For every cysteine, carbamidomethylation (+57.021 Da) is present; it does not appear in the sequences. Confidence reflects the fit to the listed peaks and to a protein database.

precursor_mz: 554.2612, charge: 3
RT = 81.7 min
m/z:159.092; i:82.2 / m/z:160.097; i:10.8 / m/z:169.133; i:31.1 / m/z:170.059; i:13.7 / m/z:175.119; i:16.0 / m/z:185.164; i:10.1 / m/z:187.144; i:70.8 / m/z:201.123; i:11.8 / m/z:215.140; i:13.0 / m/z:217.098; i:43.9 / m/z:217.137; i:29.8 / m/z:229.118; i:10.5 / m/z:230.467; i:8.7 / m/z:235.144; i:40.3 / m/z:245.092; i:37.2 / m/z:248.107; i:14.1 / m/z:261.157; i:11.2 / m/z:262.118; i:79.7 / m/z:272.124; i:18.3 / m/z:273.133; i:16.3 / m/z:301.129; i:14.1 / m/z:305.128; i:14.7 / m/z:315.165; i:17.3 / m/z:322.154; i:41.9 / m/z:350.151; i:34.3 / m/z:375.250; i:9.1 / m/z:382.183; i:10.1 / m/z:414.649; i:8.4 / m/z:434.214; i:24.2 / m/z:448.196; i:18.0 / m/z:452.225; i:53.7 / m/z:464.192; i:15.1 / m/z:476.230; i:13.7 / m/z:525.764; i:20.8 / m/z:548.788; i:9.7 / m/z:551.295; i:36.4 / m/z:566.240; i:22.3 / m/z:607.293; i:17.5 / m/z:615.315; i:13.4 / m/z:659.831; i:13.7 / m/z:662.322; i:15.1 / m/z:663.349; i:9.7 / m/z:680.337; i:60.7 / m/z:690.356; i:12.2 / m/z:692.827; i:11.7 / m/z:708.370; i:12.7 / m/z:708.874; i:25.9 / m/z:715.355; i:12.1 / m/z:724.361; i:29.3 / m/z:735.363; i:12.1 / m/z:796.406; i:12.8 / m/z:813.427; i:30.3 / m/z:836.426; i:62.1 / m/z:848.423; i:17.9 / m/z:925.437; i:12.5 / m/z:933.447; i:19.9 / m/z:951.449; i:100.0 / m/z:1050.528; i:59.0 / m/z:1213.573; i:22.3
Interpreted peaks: {"175.119": "y1 +R", "434.214": "y3 +MQ", "951.449": "y7", "476.230": "y7++", "1050.528": "y8 +V", "525.764": "y8++", "301.129": "b2 +HY", "464.192": "b3 +Y", "933.447": "y7-H2O", "273.133": "a2"}
Likeliest peptide: HYYFVTREMMQR (confidence 0.98)
Mods: none
Calculated monoisotopic mass: 1659.7650 Da
Matched intensity: 20%
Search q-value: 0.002
Source protein: Guanylate kinase (I79_010131, G3HHM7)
Position in protein: 38-49
Species: Cricetulus griseus
Neutral mass: 1659.762 Da

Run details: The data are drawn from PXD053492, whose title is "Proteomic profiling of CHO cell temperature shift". The biological material was derived from Cricetulus griseus. Sample details: strain: CHO-K1 (monoclonal antibody producing); material: cells; medium: SFM-II; treatment: 37 °C (no shift). The sample was digested using trypsin. Note that the data were acquired on Orbitrap Eclipse with HCD fragmentation.